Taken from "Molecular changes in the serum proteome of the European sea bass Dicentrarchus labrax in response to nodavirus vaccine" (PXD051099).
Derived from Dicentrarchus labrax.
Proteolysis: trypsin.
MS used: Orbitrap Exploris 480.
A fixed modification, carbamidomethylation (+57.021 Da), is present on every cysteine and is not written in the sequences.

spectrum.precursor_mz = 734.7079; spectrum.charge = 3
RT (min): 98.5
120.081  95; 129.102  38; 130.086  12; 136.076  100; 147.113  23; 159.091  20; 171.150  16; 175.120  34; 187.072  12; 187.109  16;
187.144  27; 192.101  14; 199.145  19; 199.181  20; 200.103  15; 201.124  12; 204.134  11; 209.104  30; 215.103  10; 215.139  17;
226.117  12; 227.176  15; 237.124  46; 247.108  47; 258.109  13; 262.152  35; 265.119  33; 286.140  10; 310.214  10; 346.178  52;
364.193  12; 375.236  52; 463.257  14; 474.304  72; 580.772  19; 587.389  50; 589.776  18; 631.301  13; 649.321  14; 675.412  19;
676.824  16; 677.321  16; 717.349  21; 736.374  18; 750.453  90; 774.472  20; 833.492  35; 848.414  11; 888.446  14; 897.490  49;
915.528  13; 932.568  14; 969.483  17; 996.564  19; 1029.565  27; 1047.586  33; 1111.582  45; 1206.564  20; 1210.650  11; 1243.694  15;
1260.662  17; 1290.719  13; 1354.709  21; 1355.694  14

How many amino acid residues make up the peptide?
Number of residues: 20.

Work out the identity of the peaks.
y1 +R at 175.12 | y2 +S at 262.15 | y3 +L at 375.24 | y4 +V at 474.30 | y5 +L at 587.39 | y6 +Y at 750.45 | y7 +M(ox) at 897.49 | y8 +V at 996.56 | y9 +D at 1111.58 | y10 +V at 1210.65 | y12 +GS at 1354.71 | b2 +YT at 265.12 | b4 +VV at 463.26 | b6 +GE at 649.32 | b8 +AQ at 848.41 | b12 at 1206.56 | y7-CH4SO at 833.49 | y9-CH4SO at 1047.59 | b2-H2O at 247.11 | b3-H2O at 346.18 | a2 at 237.12 | int. VV-CO at 171.15 | int. GE at 187.07 | int. SV at 187.11 | int. VV at 199.15 | int. AQ at 200.10 | int. TV at 201.12 | int. VD at 215.10 | int. GEA at 258.11 | int. VGE at 286.14 | immonium Y at 136.08

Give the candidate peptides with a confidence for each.
YTVVGEAQGSVDVM(ox)YLVLSR, very high

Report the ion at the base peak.
mz=136.076; ion=immonium Y; description=the immonium ion of tyrosine

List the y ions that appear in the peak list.
y1, y2, y3, y4, y5, y6, y7, y8, y9, y10 and y12.

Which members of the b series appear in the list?
b2, b4, b6, b8 and b12.